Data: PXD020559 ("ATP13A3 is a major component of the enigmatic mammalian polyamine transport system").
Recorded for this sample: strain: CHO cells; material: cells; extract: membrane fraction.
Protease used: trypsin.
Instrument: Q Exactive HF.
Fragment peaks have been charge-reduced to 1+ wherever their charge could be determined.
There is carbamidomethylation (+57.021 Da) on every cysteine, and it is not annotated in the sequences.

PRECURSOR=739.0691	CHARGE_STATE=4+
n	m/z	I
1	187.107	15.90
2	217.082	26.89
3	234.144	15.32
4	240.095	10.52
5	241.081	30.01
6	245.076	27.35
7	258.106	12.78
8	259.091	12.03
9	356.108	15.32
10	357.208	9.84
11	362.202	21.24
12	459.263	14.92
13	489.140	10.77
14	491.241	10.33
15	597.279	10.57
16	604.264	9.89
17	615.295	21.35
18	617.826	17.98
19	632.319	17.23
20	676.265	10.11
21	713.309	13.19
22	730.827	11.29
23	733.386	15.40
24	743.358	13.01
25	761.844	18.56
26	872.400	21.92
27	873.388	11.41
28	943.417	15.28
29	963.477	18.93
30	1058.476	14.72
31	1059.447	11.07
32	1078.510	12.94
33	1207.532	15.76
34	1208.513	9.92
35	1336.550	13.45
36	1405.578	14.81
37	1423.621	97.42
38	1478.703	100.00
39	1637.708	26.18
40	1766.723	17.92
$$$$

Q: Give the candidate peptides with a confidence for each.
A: KVEEEQEADEEDVSEEDTENKEGASK
Confidence: 99%
Alternatives: none found

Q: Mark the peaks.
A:
187.107,internal-VS
217.082,internal-SE
234.144,y2
240.095,internal-EQ-18
241.081,internal-EE-18
245.076,internal-DE
258.106,internal-EQ
259.091,internal-EE
357.208,b3
362.202,y4
491.241,y5
597.279,b5-18
604.264,y11(2+)
615.295,b5
733.386,y7
743.358,b6
761.844,y14(2+)
872.400,b7
963.477,y9
1058.476,b9
1078.510,y10
1207.532,y11
1423.621,y13
1637.708,y15
1766.723,y16

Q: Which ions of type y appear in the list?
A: y2, y4, y5, y7, y9, y10, y11, y13, y14, y15 and y16.